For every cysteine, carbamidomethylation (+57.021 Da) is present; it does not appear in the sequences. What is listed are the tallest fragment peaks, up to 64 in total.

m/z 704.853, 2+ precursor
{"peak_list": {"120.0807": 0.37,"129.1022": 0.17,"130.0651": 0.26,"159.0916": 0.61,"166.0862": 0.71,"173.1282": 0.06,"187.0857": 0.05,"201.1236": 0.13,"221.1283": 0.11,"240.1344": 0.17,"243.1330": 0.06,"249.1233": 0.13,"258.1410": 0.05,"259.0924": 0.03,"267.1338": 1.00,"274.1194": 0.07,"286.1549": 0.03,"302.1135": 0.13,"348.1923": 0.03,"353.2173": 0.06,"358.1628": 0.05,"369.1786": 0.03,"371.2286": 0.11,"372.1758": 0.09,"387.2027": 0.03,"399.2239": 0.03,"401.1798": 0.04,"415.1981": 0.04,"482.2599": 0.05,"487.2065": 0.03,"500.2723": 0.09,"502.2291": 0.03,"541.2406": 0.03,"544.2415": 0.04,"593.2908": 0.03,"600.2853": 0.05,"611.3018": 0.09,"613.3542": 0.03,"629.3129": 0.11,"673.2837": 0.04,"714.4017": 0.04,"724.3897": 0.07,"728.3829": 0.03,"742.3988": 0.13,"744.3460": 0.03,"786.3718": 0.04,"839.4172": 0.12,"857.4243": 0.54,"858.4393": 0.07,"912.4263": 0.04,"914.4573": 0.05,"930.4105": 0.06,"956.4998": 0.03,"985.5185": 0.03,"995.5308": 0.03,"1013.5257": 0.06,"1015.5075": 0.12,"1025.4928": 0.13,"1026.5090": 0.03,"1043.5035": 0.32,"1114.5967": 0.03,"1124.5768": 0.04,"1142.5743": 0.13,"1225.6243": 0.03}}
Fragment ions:
y1 +F 166.0862
y2 +T 267.1338
b3 +EKL 371.2286
b4 +E 500.2723
b5 +E 629.3129
b6 +I 742.3988
b7 +D 857.4243
b8 +W 1043.5035
b9 +V 1142.5743
y2-H2O 249.1233
y3-H2O 348.1923
b2-H2O 240.1344
b3-H2O 353.2173
b4-H2O 482.2599
b5-H2O 611.3018
b6-H2O 724.3897
b7-H2O 839.4172
b8-H2O 1025.4928
a6 714.4017
a8 1015.5075
int VT-CO 173.1282
int VT 201.1236
int LE 243.1330
int EE 259.0924
int DW-CO 274.1194
int WV 286.1549
int DW 302.1135
int EID 358.1628
int LEE 372.1758
int WVT 387.2027
int DWV 401.1798
int IDW 415.1981
int EEID 487.2065
int DWVT 502.2291
int EIDW 544.2415
imm(F) 120.0807
imm(W) 159.0916
Possible peptides:
1. EKLEEIDWVTF - 99%
Mods: none
Elemental formula: C66H97N13O21
Calculated mass: 1407.6922 Da
Matched intensity: 80%
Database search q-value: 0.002
From protein: Protein MCM10 homolog (MCM10, Q7L590)
Protein positions: 287-297
Taxon: Homo sapiens
Measured neutral mass: 1407.691 Da
Order taken from the database: E1-L3

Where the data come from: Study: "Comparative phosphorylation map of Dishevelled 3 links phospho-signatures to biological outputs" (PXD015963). Organism: Homo sapiens. The sample: strain: HEK293T; material: cells, anti-FLAG immunoprecipitate (DVL3 gel band); genotype: FLAG-DVL3 overexpression; treatment: NEK2 co-expression; extract: unenriched digest. Proteins were digested with trypsin. Precursors were fragmented using HCD; instrument: LTQ Orbitrap Elite.